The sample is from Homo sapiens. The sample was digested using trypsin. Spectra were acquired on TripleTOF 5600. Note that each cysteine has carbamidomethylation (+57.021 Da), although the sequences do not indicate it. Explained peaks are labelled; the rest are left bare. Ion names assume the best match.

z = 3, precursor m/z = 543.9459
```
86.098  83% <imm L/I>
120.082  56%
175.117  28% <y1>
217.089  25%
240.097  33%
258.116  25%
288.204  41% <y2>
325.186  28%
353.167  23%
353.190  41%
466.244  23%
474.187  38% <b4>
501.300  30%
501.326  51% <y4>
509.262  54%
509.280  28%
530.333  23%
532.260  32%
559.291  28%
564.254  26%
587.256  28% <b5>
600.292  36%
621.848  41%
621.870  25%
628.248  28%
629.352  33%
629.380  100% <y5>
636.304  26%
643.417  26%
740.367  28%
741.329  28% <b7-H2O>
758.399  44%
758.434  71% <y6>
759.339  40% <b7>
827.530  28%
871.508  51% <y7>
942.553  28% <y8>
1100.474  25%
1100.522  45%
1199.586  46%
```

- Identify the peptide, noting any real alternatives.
  1. SEQEITALEQNVIR, probability 99%

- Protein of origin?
  Isoform 4 of Leucine-rich repeat flightless-interacting protein 1 (LRRFIP1, Q32MZ4-4), residues 559 to 572.

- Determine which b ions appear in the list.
  b4, b5 and b7.